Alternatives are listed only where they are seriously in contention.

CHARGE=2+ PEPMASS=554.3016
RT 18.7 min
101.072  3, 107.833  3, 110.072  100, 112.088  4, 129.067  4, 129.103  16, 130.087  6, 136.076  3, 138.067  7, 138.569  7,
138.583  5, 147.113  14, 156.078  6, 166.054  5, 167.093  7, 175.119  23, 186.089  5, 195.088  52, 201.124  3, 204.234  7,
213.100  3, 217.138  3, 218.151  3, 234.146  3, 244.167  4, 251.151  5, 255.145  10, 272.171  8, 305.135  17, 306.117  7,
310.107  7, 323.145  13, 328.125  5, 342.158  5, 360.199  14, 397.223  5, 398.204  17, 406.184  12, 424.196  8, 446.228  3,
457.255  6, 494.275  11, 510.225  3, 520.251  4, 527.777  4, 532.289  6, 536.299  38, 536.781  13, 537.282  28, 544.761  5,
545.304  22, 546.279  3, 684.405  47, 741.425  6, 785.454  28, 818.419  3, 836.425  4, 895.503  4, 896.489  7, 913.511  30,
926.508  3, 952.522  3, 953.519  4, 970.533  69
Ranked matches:
1. HGQTPTTLPR 99%
Modified residues: none | Molecular formula: C47H78N16O15 | Backbone bonds with an ion: 6 of 9 | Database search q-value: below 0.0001 | Neutral mass: 1106.589 Da | Residues whose order the peaks leave open: P5-L8
Interpreted peaks:
101.072  3 = imm Q, 107.833  3 = none, 110.072  100 = imm H, 112.088  4 = imm R-NH3, 129.067  4 = none, 129.103  16 = none, 130.087  6 = none, 136.076  3 = none, 138.067  7 = none, 138.569  7 = none,
138.583  5 = none, 147.113  14 = none, 156.078  6 = none, 166.054  5 = none, 167.093  7 = a2, 175.119  23 = y1, 186.089  5 = int GQ, 195.088  52 = b2, 201.124  3 = none, 204.234  7 = none,
213.100  3 = none, 217.138  3 = none, 218.151  3 = none, 234.146  3 = none, 244.167  4 = none, 251.151  5 = none, 255.145  10 = y2-NH3, 272.171  8 = y2, 305.135  17 = b3-H2O, 306.117  7 = b3-NH3,
310.107  7 = none, 323.145  13 = b3, 328.125  5 = none, 342.158  5 = none, 360.199  14 = none, 397.223  5 = none, 398.204  17 = none, 406.184  12 = b4-H2O, 424.196  8 = b4, 446.228  3 = none,
457.255  6 = y8^2+, 494.275  11 = none, 510.225  3 = none, 520.251  4 = none, 527.777  4 = none, 532.289  6 = none, 536.299  38 = none, 536.781  13 = none, 537.282  28 = none, 544.761  5 = none,
545.304  22 = none, 546.279  3 = none, 684.405  47 = y6, 741.425  6 = none, 785.454  28 = y7, 818.419  3 = b8-H2O, 836.425  4 = b8, 895.503  4 = y8-H2O, 896.489  7 = y8-NH3, 913.511  30 = y8,
926.508  3 = none, 952.522  3 = y9-H2O, 953.519  4 = y9-H2O isotope, 970.533  69 = y9

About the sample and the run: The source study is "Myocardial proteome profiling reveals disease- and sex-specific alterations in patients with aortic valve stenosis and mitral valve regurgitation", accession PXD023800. The sample was sourced from Homo sapiens. The sample: run type: pooled QC; method: Q Exactive HF-X, label-free data-dependent acquisition, unfractionated. The digest was prepared with trypsin. Fragmentation technique: HCD.